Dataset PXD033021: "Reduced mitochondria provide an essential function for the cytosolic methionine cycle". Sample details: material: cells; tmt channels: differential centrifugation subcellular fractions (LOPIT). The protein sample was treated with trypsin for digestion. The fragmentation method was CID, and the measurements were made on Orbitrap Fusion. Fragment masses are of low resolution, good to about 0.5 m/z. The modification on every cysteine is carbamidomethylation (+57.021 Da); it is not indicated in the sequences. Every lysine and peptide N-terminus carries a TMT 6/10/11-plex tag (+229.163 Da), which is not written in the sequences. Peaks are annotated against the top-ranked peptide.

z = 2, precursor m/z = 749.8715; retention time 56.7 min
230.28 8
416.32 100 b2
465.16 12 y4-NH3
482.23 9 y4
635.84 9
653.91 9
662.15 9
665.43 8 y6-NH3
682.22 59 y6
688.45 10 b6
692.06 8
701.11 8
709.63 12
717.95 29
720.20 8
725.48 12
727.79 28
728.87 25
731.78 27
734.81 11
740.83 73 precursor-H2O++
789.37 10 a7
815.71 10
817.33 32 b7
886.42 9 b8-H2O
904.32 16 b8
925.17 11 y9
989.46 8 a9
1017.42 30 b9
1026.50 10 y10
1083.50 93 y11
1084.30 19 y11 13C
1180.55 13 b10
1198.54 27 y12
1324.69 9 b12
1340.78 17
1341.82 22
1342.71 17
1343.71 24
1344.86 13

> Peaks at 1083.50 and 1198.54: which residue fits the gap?
The residue mass of aspartate (D) is 115.03, which matches the gap of 115.04.

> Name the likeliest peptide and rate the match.
ADGTGGESIYGSR
ID confidence: secure
Next best: n/a

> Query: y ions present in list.
y4, y6, y9, y10, y11 and y12.

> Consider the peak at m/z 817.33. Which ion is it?
The m/z 817.33 peak is b7, meaning the first 7 residues (ADGTGGE), charge 1+.

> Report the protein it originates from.
peptidylprolyl isomerase (PAPYR_11920, A0ABQ8U2W1), residues 101 to 113.

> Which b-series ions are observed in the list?
b2, b6, b7, b8, b9, b10 and b12.